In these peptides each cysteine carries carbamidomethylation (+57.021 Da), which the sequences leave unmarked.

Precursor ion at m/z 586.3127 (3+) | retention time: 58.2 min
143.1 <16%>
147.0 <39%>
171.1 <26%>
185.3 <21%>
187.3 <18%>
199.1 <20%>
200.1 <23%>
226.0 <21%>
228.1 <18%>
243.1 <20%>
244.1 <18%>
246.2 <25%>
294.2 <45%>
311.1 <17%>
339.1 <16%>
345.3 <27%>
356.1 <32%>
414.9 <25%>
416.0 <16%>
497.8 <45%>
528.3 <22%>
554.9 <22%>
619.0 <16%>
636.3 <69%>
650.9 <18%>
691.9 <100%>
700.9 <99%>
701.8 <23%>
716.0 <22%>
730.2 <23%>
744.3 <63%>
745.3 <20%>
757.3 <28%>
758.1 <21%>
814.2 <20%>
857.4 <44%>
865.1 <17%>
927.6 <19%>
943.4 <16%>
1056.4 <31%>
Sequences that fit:
  ENIEYNHLTGQIVVK (almost certain)
Chemical formula: C78H125N21O25; Precursor error: +0.4 ppm; Explained intensity: 56%; Cleavages seen: 11 of 14; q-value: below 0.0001; Protein's organism: Filifactor alocis; Neutral mass: 1755.916 Da
Peak annotations: 147.0 -> y1, 226.0 -> b2-18, 228.1 -> y2-18, 246.2 -> y2, 294.2 -> y5^2, 339.1 -> b3-18, 345.3 -> y3, 497.8 -> y9^2, 554.9 -> y10^2, 636.3 -> y11^2, 691.9 -> y12-18^2, 700.9 -> y12^2, 744.3 -> y7, 757.3 -> y13^2, 857.4 -> y8

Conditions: The sample derives from Filifactor alocis. Plate-grown cells (FAA, anaerobic, 3 days) suspended in PBS, digested with PreOmics iST kit; nano-LC C18 (EASY-Spray) 110 min gradient, Orbitrap Fusion DDA, HCD ion trap MS/MS; pooled reference sample for Progenesis label-free quantification. Recorded for this sample: material: cells; medium: fastidious anaerobe agar; time: 3 days; extract: tryptic digest (PreOmics iST). Enzyme: trypsin. The peptide ions were fragmented by HCD; the mass spectrometer was Orbitrap Fusion. Low-resolution MS/MS; allow 0.5 m/z on fragment masses.